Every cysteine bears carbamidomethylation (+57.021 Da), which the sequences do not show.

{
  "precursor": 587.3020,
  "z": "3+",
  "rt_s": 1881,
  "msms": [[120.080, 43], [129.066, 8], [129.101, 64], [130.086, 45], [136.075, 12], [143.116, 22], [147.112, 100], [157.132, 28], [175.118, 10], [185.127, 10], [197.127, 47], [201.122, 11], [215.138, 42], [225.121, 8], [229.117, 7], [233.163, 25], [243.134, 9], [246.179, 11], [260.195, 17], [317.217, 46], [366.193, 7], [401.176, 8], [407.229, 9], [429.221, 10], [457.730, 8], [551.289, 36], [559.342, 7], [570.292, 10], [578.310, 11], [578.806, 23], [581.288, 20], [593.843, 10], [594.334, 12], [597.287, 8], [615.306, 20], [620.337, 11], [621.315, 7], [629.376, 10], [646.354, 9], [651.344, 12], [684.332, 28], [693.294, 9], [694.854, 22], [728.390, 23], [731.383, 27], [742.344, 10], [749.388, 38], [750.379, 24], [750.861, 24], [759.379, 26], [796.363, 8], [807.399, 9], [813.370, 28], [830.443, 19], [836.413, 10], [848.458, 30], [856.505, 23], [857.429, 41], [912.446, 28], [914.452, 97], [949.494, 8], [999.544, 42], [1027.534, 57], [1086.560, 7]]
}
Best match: AIQHTPTVVENYM(+15.99)LK (strong, 90%)
Molecular formula: C78H126N20O24S | Monoisotopic mass: 1758.8975 Da | Mass error: -7.5 ppm | Matched intensity: 41% | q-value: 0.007 | Observed mass: 1758.884 Da | Stretches of unproven order: A1-I2, Q3-T5, P6-T7
Fragment ions:
m/z 129.10: y1-H2O
m/z 130.09: y1-NH3
m/z 136.08: imm(Y)
m/z 147.11: y1
m/z 157.13: a2
m/z 185.13: b2
m/z 260.20: y2
m/z 366.19: b7-H2O++
m/z 407.23: y3
m/z 551.29: b5
m/z 570.29: y4
m/z 620.34: y5-CH4SO
m/z 684.33: y5
m/z 731.38: b7-H2O
m/z 742.34: b13-NH3++
m/z 749.39: b7
m/z 750.86: b13++
m/z 807.40: b14++
m/z 813.37: y6
m/z 830.44: b8-H2O
m/z 836.41: y14-NH3++
m/z 848.46: b8
m/z 912.45: y7

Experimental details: The sample comes from Caenorhabditis elegans. Sample details: material: embryos; treatment: heat stress (26 °C); extract: GFP-Trap immunoprecipitation. Enzyme: trypsin. Instrument and fragmentation method: Orbitrap Exploris 480, HCD.